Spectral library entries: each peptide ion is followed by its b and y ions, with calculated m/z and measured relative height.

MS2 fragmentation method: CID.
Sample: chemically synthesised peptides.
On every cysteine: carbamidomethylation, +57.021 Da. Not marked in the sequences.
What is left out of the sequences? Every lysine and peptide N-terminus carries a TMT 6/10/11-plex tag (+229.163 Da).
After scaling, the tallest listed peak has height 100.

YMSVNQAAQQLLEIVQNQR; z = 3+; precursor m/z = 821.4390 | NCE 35
303.178	9	y2
393.234	3	b1
417.220	79	y3
524.274	6	b2
545.279	100	y4
620.854	6	y10(2+)
644.347	76	y5
710.374	18	b4
720.402	3	y12(2+)
755.920	9	y13(2+)
757.432	45	y6
824.417	3	b5
876.971	6	y15(2+)
886.474	39	y7
952.476	12	b6
970.021	3	y17(2+)
999.558	27	y8
1023.513	36	b7
1094.550	24	b8
1112.642	12	y9
1222.609	15	b9
1240.701	3	y10
1350.667	9	b10
1463.751	6	b11
1576.835	6	b12

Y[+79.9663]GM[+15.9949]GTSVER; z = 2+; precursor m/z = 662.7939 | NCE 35
304.162	25	y2
398.187	2	y7(2+)
403.230	20	y3
426.698	3	y8(2+)
473.200	27	b1
490.262	32	y4
530.221	10	b2
591.310	100	y5
648.331	57	y6
677.257	13	b3
734.278	9	b4
795.367	5	y7
835.326	10	b5
852.388	10	y8
922.358	8	b6
1021.426	11	b7
1150.469	61	b8

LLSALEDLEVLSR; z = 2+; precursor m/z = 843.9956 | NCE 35
262.151	1	y2
343.254	32	b1
358.719	4	y6(2+)
375.235	4	y3
456.338	31	b2
474.303	27	y4
543.370	31	b3
603.346	5	y5
614.407	26	b4
716.430	100	y6
727.492	27	b5
831.457	17	y7
856.534	19	b6
960.500	20	y8
971.561	92	b7
1073.584	24	y9
1084.645	10	b8
1144.621	22	y10
1213.688	35	b9
1231.653	53	y11
1312.756	15	b10
1344.737	49	y12
1425.840	5	b11
1512.872	6	b12

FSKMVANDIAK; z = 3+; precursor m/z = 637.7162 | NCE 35
376.276	11	y1
377.239	5	b1
411.268	7	b3(2+)
447.313	21	y2
464.271	2	b2
476.788	22	b4(2+)
526.322	31	b5(2+)
560.397	34	y3
561.841	23	b6(2+)
618.862	18	b7(2+)
675.424	13	y4
676.376	100	b8(2+)
724.439	4	y9(2+)
732.918	19	b9(2+)
767.955	10	y10(2+)
768.436	18	b10(2+)
789.467	11	y5
860.504	16	y6
952.569	2	b4
959.572	3	y7
1090.613	2	y8
1122.675	2	b6

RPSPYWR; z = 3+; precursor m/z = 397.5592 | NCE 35
175.119	32	y1
193.639	24	b1(2+)
242.166	20	b2(2+)
262.634	4	y3(2+)
285.682	27	b3(2+)
311.161	50	y4(2+)
334.208	6	b4(2+)
354.677	10	y5(2+)
361.198	55	y2
386.271	100	b1
403.203	6	y6(2+)
415.740	69	b5(2+)
483.324	2	b2
508.779	82	b6(2+)
524.262	41	y3
570.356	1	b3
621.314	89	y4
708.346	4	y5
805.399	19	y6
830.472	14	b5

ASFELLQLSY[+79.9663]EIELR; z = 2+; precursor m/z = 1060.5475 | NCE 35
301.207	3	b1
388.239	12	b2
417.246	7	y3
530.330	20	y4
535.308	22	b3
615.792	2	y9(2+)
659.372	10	y5
664.350	76	b4
672.334	3	y10(2+)
728.876	4	y11(2+)
777.434	78	b5
793.397	4	y12(2+)
866.932	4	y13(2+)
890.518	73	b6
902.402	24	y6
910.448	13	y14(2+)
989.434	73	y7
1018.577	100	b7
1102.518	55	y8
1131.661	50	b8
1218.693	19	b9
1230.577	7	y9
1343.661	41	y10
1456.745	29	y11
1461.723	5	b10
1585.787	7	y12
1590.765	16	b11
1703.849	12	b12
1732.856	6	y13
1819.888	11	y14
1832.892	17	b13
1945.976	11	b14

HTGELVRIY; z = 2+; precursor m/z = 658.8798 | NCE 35
295.165	1	y2
327.674	4	b4(2+)
367.229	17	b1
384.216	16	b5(2+)
425.245	2	y7(2+)
433.750	5	b6(2+)
451.266	5	y3
468.277	8	b2
511.801	100	b7(2+)
525.298	8	b3
550.335	4	y4
568.343	35	b8(2+)
654.341	1	b4
663.419	13	y5
767.425	15	b5
792.461	2	y6
849.483	21	y7
866.493	15	b6
950.531	42	y8